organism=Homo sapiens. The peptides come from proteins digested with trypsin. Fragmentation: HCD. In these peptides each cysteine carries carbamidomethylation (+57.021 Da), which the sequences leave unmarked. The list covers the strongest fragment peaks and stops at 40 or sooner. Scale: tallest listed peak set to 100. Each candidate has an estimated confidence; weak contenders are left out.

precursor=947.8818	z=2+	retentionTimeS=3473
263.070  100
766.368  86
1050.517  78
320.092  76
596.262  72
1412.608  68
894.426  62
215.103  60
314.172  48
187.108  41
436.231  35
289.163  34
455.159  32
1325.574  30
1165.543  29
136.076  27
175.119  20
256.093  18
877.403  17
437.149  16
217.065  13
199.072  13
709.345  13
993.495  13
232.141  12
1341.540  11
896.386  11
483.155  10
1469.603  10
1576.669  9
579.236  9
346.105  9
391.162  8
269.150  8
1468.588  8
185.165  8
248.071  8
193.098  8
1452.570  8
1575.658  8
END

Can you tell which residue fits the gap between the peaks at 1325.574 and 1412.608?
With a residue mass of 87.032, serine (S) matches the gap of 87.034.

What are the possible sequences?
M(+15.99)DGYSCDGVQGICFGGR
How sure: 99%
Could also be: none

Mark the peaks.
m/z 175.119: y(1)+
m/z 232.141: y(2)+
m/z 289.163: y(3)+
m/z 436.231: y(4)+
m/z 596.262: y(5)+
m/z 709.345: y(6)+
m/z 766.368: y(7)+
m/z 894.426: y(8)+
m/z 993.495: y(9)+
m/z 1050.517: y(10)+
m/z 1165.543: y(11)+
m/z 1325.574: y(12)+
m/z 1412.608: y(13)+
m/z 1575.658: y(14)+
m/z 263.070: b(2)+
m/z 320.092: b(3)+
m/z 483.155: b(4)+
m/z 579.236: y(5)-NH3+
m/z 877.403: y(8)-NH3+
m/z 199.072: b(2)-CH4SO+
m/z 256.093: b(3)-CH4SO+
m/z 455.159: a(4)+
m/z 248.071: SC internal
m/z 136.076: imm. Y
m/z 1576.669: y(14)+ M+1